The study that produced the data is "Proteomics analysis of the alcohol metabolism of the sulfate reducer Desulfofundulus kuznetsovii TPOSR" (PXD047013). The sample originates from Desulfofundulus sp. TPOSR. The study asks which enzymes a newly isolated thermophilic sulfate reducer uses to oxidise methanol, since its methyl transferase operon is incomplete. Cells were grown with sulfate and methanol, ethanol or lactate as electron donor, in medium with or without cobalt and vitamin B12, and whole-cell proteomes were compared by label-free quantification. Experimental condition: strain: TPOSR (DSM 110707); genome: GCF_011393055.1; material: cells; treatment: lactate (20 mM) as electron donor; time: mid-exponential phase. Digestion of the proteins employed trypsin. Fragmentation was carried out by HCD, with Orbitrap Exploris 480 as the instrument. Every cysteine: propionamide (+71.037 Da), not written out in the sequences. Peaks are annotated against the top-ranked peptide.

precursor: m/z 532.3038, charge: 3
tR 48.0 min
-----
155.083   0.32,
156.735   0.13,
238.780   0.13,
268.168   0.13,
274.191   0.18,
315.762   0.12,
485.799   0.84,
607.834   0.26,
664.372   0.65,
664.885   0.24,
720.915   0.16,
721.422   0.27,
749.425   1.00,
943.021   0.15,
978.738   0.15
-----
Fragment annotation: b2+ at 155.08, b3+ at 268.17, y2+ at 274.19, y9++ at 485.80, y11++ at 607.83, y12++ at 664.37, y13++ at 720.92, y13++ iso1 at 721.42, y14++ at 749.43
Assignment: PGLLEDLRAAGVEVR - 0.90
Modified residues: none; Precursor error: +3.6 ppm; Bonds covered: 6 of 14; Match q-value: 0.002; From protein: Gamma-glutamyl phosphate reductase (proA, A0A1M6FHS5); Position in protein: 278-292; Peptide ends: one end was not made by the enzyme; Order taken from the database: E5-D6, L7-E13, V14-R15